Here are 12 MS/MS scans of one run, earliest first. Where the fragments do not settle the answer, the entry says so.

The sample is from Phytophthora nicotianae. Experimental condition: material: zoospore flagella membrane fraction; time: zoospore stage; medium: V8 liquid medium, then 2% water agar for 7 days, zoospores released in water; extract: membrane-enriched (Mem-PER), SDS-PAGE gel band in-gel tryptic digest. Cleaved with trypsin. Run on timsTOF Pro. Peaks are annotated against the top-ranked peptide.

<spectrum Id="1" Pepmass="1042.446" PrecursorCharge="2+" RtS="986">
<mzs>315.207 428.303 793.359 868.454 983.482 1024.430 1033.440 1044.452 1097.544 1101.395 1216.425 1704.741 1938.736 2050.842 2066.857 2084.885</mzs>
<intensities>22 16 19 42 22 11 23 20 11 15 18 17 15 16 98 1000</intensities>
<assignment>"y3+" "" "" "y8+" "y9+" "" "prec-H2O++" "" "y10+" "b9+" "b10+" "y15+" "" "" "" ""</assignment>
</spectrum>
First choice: TYDTMC(cam)TNNDPNN(deam)NLPAK - very low / TYDTMC(cam)TNNDPNNN(deam)LPAK - very low / TYDTMC(cam)TNNDPN(deam)NNLPAK - very low
Positional isomers that this scan does not fully resolve.

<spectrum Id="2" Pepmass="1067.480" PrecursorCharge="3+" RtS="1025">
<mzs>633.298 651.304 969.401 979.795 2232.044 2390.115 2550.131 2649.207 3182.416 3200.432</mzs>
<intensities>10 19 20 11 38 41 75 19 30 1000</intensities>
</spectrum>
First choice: no reliable match

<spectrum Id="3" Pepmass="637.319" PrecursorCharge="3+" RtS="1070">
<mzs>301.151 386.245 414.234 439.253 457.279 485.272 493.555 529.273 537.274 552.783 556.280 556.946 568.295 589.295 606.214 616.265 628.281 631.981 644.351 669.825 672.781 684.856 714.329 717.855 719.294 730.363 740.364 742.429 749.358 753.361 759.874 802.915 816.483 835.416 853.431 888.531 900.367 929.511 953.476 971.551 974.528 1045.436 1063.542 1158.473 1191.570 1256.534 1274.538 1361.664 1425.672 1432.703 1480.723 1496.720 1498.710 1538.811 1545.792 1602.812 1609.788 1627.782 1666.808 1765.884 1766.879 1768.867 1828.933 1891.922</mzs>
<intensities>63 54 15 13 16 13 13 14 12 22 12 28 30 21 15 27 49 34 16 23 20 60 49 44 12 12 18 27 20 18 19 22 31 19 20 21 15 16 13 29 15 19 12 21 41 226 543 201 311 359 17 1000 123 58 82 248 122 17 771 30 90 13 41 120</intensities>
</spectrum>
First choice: unknown

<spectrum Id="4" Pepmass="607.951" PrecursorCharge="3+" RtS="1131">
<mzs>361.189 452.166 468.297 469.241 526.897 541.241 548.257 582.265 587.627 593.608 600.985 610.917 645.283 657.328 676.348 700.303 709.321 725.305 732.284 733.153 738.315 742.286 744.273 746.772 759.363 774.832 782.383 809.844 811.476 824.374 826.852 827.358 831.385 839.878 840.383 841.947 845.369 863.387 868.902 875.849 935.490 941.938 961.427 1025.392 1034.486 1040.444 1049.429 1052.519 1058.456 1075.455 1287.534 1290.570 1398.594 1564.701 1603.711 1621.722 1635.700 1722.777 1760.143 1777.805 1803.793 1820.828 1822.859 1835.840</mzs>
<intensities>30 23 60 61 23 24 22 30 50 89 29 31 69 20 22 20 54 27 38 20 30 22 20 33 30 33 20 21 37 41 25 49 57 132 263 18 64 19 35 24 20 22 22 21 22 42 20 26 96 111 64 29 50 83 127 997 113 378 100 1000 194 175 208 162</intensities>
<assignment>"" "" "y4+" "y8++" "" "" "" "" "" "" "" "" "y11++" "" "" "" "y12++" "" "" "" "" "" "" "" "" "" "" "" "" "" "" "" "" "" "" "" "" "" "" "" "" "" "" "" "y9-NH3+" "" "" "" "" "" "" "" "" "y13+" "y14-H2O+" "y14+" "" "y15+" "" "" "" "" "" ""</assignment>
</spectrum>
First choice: VTGFQDVNPQDEHALK plus an aluminium ion in place of three protons (+23.958 Da), site not determined - low

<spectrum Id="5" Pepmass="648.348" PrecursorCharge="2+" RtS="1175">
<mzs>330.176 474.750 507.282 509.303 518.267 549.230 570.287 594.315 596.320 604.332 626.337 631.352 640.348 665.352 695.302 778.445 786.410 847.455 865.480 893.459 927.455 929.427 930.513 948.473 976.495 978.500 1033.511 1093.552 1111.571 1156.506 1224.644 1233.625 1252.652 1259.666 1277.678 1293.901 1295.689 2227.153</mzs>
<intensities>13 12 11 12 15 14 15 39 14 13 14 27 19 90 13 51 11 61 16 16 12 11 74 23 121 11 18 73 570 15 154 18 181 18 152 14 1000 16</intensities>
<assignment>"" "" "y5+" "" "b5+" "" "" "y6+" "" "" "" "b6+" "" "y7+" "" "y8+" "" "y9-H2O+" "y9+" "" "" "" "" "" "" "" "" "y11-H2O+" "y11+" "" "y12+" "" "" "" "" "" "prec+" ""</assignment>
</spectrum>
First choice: AIYT(-h2o)SLASSSSVK - low / AIYTS(-h2o)LASSSSVK - very low
Positional isomers that this scan does not fully resolve.

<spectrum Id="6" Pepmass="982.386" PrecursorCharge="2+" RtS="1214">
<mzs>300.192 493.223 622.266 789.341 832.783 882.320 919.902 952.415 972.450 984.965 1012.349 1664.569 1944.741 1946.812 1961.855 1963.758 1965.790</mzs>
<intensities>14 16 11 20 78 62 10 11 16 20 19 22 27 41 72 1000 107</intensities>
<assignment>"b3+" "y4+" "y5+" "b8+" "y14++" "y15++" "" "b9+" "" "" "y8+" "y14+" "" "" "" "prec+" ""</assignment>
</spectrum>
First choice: SLVYD(-h2o)GGDYC(cam)DDEC(cam)SAR - very low / SLVYDGGD(-h2o)YC(cam)DDEC(cam)SAR - very low
Positional isomers that this scan does not fully resolve.

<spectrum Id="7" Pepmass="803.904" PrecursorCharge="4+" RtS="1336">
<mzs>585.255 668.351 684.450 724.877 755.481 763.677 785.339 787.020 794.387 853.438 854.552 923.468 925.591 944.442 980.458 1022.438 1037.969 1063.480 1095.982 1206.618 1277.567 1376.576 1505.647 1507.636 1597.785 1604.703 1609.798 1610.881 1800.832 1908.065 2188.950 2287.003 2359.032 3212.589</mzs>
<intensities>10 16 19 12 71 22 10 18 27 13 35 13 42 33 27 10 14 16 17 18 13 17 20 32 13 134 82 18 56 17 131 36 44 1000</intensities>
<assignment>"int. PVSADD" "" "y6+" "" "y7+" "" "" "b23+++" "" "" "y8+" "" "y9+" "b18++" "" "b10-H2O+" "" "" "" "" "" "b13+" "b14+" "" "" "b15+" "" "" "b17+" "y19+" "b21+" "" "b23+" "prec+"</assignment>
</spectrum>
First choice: TESQHADAQ(deam)AQHAEVPVSADDVAVAAIKPQK - very low / TESQ(deam)HADAQAQHAEVPVSADDVAVAAIKPQK - very low / TESQHADAQAQ(deam)HAEVPVSADDVAVAAIKPQK - very low
Positional isomers that this scan does not fully resolve.

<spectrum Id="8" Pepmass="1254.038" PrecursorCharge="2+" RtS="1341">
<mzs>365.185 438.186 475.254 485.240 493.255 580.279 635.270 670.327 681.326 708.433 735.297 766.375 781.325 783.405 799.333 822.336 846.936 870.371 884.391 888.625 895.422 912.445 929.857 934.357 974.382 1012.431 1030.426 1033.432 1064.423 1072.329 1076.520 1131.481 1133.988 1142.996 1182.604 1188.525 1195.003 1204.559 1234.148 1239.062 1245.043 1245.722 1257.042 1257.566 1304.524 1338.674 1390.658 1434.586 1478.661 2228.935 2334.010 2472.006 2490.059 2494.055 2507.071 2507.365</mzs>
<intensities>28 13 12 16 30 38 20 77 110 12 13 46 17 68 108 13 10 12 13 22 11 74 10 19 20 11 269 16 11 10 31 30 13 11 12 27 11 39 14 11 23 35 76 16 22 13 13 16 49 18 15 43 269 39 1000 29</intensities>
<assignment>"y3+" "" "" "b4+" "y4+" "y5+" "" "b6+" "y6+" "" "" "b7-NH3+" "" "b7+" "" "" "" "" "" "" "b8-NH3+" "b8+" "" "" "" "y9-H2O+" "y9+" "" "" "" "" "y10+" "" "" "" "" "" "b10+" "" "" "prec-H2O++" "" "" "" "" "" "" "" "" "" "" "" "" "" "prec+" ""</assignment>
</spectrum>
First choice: QLQDGQIEYEDGTPC(triox)TTSQM(ox)AK - low

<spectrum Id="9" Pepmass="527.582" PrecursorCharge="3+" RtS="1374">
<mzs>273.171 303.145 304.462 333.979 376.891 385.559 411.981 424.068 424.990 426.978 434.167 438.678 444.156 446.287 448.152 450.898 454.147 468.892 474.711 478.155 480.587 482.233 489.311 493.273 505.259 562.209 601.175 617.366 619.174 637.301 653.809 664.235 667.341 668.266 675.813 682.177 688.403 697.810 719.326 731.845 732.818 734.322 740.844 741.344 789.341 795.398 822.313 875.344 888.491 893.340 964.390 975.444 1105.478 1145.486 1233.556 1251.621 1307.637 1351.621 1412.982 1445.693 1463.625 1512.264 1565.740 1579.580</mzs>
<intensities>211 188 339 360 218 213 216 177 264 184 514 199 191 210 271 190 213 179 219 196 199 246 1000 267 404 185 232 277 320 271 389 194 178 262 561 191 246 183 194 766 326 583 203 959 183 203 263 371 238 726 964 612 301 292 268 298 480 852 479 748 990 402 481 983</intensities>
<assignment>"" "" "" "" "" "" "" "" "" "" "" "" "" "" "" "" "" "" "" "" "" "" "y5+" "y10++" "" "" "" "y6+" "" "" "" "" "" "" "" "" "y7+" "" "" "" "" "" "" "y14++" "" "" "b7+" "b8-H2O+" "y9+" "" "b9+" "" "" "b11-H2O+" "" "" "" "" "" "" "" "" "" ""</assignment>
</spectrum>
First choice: VEDIDPEAAQAGLTK with an aluminium ion in place of three protons (+23.958 Da); the site is not settled - high

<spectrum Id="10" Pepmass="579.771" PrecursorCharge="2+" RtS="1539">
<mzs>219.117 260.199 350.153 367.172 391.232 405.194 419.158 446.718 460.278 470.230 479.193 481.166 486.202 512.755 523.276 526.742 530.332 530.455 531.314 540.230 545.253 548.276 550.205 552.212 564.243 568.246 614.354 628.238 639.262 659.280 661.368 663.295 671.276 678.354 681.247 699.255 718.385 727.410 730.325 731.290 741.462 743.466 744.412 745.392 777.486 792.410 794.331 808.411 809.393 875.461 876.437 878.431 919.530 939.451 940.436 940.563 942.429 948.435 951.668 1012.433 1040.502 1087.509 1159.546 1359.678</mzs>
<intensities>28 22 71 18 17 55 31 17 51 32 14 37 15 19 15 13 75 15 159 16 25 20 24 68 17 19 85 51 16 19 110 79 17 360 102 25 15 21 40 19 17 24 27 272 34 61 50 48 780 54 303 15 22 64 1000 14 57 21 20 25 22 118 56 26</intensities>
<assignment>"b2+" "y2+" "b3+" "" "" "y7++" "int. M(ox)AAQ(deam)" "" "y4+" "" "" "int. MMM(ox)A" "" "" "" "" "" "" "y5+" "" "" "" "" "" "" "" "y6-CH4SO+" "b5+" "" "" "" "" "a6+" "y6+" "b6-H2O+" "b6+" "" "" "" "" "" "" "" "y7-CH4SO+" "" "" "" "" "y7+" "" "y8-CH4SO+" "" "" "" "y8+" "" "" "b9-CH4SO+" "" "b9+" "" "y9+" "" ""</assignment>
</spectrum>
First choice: AFMMM(ox)AAQ(deam)IK - high
PTMs: oxidation on M5 and deamidation on Q8
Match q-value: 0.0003
Order not shown by the fragments: A7-Q8

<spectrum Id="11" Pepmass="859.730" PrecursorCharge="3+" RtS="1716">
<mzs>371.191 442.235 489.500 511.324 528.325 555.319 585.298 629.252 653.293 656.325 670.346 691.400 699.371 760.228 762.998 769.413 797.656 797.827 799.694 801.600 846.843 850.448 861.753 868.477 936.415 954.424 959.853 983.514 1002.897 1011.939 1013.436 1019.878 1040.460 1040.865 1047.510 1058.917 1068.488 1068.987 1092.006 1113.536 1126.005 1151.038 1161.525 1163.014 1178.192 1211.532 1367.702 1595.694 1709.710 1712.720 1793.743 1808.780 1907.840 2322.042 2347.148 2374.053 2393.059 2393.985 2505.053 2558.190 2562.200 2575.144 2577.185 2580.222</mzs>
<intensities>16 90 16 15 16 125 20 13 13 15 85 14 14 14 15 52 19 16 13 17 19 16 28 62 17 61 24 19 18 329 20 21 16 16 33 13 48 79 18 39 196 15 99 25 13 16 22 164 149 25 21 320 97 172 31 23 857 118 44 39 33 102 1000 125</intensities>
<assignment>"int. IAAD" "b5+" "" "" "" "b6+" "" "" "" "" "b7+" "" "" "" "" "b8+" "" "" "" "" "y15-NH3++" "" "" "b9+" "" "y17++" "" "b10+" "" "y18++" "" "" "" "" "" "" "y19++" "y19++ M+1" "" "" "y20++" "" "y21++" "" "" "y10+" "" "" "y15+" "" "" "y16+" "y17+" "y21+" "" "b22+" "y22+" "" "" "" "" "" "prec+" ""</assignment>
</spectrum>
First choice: AIAADIDVVDGPNDEGEM(diox)FERPGK - very low

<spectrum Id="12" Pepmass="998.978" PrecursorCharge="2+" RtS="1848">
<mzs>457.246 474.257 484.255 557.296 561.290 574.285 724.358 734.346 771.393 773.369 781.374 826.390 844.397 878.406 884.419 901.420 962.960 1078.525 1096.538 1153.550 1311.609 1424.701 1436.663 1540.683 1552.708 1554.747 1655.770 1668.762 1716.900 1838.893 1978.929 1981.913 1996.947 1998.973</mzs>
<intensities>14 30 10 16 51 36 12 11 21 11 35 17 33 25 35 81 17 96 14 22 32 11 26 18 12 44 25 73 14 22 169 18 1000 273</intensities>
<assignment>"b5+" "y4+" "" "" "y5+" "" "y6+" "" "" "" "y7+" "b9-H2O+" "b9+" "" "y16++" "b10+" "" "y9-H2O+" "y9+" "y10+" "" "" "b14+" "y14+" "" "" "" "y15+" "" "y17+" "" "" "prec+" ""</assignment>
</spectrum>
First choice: SAAVQGSGWGW(ox)LGYSPETK - moderate